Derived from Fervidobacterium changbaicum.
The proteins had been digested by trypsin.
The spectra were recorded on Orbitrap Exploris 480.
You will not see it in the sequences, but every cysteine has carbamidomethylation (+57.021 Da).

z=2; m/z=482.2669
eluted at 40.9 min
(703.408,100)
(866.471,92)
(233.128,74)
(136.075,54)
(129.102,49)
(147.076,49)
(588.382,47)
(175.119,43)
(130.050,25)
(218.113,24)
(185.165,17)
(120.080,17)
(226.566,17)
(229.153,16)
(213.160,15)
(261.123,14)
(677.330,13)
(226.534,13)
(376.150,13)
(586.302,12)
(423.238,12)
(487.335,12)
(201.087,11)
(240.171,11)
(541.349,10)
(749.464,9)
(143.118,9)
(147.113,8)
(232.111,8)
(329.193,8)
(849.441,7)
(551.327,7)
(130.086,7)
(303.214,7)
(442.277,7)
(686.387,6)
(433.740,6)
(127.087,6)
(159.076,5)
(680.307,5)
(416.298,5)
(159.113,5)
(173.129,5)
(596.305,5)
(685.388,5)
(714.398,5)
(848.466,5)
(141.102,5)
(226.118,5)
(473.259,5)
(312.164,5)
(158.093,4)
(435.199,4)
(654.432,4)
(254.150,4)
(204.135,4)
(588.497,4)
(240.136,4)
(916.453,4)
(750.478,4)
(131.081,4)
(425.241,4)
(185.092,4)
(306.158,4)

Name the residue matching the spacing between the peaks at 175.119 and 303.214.
The gap is 128.095, which matches lysine (K), residue mass 128.095.

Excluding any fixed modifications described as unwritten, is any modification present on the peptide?
None.

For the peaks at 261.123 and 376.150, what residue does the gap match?
Between the peaks lies a gap of 115.027, matching aspartate (D), for which the residue mass is 115.027.

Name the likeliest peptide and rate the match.
PYDTAIKR - 99%

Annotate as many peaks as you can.
- imm Y, 136.08
- y1-NH3, 158.09
- y1, 175.12
- a2, 233.13
- b2, 261.12
- y2, 303.21
- b3, 376.15
- y3, 416.30
- y7 2+, 433.74
- p-H2O 2+, 473.26
- y4, 487.34
- y5, 588.38
- y6-NH3, 686.39
- y6, 703.41
- y7-H2O, 848.47
- y7-NH3, 849.44
- y7, 866.47